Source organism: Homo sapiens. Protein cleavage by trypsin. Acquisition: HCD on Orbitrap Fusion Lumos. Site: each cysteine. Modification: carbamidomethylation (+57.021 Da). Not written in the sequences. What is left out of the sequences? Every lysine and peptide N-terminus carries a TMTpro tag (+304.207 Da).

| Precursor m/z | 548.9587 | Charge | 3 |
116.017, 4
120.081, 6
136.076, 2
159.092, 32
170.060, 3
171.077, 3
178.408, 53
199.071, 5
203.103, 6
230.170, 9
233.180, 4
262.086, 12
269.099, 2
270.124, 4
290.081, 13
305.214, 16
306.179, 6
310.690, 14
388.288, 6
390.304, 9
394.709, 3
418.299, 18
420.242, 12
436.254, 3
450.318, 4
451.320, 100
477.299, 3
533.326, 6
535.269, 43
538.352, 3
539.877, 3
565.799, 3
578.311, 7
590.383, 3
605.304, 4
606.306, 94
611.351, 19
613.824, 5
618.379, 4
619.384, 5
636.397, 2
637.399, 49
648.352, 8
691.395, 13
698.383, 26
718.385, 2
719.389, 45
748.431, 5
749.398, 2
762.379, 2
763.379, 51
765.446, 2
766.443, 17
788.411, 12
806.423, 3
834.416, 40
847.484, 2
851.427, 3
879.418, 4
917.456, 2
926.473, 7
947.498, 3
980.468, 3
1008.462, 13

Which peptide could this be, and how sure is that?
DDAICEWK [99%]

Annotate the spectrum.
159.092 imm. W; 262.086 CE-CO internal; 290.081 CE internal; 305.214 cleaved tag; 310.690 y2-NH3^2; 420.242 b1; 451.320 y1; 535.269 b2; 578.311 a3; 606.306 b3; 637.399 y2; 691.395 a4; 719.389 b4; 748.431 y3-H2O; 766.443 y3; 851.427 a5; 879.418 b5; 926.473 y4; 980.468 a6; 1008.462 b6

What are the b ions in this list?
b1, b2, b3, b4, b5 and b6.